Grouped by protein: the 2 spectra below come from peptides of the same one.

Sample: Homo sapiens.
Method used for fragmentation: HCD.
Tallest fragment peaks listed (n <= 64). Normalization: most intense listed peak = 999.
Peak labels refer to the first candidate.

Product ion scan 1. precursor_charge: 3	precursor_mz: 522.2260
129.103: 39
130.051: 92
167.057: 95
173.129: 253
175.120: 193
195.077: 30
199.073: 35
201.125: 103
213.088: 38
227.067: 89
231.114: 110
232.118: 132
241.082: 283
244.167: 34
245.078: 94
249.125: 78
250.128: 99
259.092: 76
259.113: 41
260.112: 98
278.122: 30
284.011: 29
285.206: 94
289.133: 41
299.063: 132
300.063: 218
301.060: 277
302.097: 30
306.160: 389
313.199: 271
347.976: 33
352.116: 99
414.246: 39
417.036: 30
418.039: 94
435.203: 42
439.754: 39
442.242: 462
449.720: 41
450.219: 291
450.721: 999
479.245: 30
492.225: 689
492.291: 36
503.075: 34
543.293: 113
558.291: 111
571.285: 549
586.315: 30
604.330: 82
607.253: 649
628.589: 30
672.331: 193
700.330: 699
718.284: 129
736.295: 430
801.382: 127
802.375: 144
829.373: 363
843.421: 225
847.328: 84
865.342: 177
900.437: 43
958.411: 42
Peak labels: y1 +R 175.120, y2 +M 306.160, y3 +E 435.203, y4 +G 492.225, y5 +D 607.253, y6 +E 736.295, y7 +E 865.342, b3 +RGV 313.199, b4 +E 442.242, b5 +E 571.285, b6 +E 700.330, b7 +E 829.373, b8 +E 958.411, y2-17 289.133, y6-18 718.284, y7-18 847.328, a3 285.206, a4 414.246, a5 543.293, a6 672.331, internal ED-18 227.067, internal EE-18 241.082, internal ED 245.078, internal EE 259.092, internal EDG 302.097
Proposed peptide: RGVEEEEEDGEMR
Est. probability: 99%
Also possible: none found

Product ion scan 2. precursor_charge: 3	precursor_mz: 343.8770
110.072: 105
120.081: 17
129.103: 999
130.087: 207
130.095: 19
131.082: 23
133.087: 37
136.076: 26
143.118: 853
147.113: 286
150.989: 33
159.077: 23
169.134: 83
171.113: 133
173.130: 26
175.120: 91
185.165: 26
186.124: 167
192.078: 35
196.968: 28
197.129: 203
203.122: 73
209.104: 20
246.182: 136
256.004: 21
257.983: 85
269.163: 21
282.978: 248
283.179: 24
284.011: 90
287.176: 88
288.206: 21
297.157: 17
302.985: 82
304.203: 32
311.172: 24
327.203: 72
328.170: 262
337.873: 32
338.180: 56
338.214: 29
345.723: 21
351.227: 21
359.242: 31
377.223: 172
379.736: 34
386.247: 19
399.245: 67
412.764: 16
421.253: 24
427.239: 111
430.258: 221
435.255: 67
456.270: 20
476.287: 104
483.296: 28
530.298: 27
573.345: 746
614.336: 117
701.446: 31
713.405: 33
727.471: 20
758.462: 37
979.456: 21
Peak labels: y1 +K 147.113, y2 +V 246.182, y3 +M 377.223, y4 +V 476.287, y5 +P 573.345, y5^2+ 287.176, y6 +K 701.446, y6^2+ 351.227, y7 +G 758.462, y7^2+ 379.736, y8^2+ +T 430.258, b2 +GL 171.113, b7^2+ 327.203, y1-18 129.103, y1-17 130.087, y8-18^2+ 421.253, b4-18 311.172, a2 143.118, prec-18^3+ 337.873, internal TG-28 131.082, internal TG 159.077, internal PV-28 169.134, internal GK 186.124, internal PV 197.129, internal GKP 283.179, internal PVM 328.170, internal PVMV 427.239
Proposed peptide: GLTGKPVMVK
Est. probability: 99%
Also possible: none found

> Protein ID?
Small nuclear ribonucleoprotein F (SNRPF, P62306).

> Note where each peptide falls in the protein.
GLTGKPVMVK (13-22), RGVEEEEEDGEMR (73-85).

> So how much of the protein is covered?
23/86 residues (27%).